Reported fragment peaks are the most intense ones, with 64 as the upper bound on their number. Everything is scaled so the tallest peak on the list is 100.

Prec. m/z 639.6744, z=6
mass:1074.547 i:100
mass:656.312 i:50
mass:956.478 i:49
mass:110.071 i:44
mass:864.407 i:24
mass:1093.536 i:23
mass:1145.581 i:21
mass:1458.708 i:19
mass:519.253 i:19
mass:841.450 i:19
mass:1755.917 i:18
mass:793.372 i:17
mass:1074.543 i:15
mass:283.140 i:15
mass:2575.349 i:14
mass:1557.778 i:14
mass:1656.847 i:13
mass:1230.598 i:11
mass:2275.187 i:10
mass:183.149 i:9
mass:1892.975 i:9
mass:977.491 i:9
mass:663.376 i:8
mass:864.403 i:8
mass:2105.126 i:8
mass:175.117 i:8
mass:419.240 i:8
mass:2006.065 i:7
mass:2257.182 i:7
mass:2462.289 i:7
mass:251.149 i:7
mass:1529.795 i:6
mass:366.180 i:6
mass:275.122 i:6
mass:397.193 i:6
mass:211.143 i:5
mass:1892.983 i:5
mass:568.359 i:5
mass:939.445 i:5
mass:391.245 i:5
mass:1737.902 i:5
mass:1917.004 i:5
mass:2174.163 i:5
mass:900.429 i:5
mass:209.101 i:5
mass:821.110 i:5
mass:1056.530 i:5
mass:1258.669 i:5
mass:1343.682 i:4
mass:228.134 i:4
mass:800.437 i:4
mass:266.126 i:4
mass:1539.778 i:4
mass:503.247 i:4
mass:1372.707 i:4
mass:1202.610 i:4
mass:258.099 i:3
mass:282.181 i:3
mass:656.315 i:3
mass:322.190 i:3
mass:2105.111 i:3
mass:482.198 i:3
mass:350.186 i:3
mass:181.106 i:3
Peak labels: Imm-H = 110.071, y1 = 175.117, PL-CO internal = 183.149, AH internal = 209.101, PL internal = 211.143, NL internal = 228.134, HL internal = 251.149, HQ internal = 266.126, LAP internal = 282.181, PAN internal = 283.140, LAH internal = 322.190, HLD internal = 366.180, y6^2+ = 397.193, PLAH internal = 419.240, HQTD internal = 482.198, y4 = 519.253, b5 = 568.359, y5 = 656.312, y6 = 793.372, b23^3+ = 821.110, b8 = 841.450, y7 = 864.407, b9-NH3 = 939.445, b9 = 956.478, y8 = 977.491, y9-H2O = 1056.530, y9 = 1074.543, b10 = 1093.536, y10 = 1145.581, a11 = 1202.610, b11 = 1230.598, y11 = 1258.669, b12 = 1343.682, y12 = 1372.707, b13 = 1458.708, b14-H2O = 1539.778, b14 = 1557.778, b15 = 1656.847, b16-H2O = 1737.902, b16 = 1755.917, b17 = 1892.975, precursor^2+ = 1917.004, b18 = 2006.065, b19 = 2105.126, b20-H2O = 2174.163, b21-H2O = 2275.187, b24 = 2575.349
Peptide matches: {"RLIANASDDHHLDVVVHLVSTPANLAPLAHHQTDR": "near certain"}
Molecular formula: C166H266N54O51; Precursor mass error: +3.8 ppm; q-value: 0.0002; Observed mass: 3832.003 Da; Order taken from the database: R1-N5, A6-D8, S20-A23, Q32-D34

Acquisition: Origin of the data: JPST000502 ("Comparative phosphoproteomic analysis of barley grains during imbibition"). The sample: organism: Hordeum vulgare; strain: Golden Promise; material: embryo; extract: phosphopeptide enrichment (HAMMOC, titania). Peptides were generated by digestion with trypsin. What were the spectra measured on? TripleTOF 5600.